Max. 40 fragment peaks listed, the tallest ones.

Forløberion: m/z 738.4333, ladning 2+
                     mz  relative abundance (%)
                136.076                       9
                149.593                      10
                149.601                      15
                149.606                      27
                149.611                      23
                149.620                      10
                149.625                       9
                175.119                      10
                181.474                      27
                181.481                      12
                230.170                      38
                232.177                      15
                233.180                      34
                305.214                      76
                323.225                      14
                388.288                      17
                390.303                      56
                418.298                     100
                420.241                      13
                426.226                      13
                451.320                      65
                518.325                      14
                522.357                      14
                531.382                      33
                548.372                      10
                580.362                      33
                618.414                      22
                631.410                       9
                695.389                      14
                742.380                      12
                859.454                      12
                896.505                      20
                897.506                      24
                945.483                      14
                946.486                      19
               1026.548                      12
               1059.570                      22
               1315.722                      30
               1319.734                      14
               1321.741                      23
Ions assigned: 451.32 is y(1) +K[+304.2071]; 580.36 is y(2) +E; 695.39 is y(3) +D; 945.48 is y(5) +SY; 418.30 is b(1) +[+304.2071]-I; 531.38 is b(2) +L; 618.41 is b(3) +S; 896.51 is b(5) +YD; 390.30 is a(1); 136.08 is imm. Y; 305.21 is intact tag
Proposed sequence: [+304.2071]-ILSYDEK[+304.2071]
Probability: 99%
Chemical formula: C55[13C]14H112N10[15N]4O20
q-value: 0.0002
Neutral mass: 1474.852 Da
Order taken from the database: none

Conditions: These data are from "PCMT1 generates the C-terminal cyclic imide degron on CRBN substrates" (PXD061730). Organisms in this study: Homo sapiens and Mus musculus. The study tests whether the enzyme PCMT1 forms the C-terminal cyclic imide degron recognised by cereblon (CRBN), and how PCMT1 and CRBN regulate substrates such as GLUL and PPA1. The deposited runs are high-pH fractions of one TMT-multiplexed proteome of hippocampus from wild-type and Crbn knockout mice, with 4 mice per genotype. The proteins underwent trypsin digestion. Acquisition: HCD on Orbitrap Eclipse.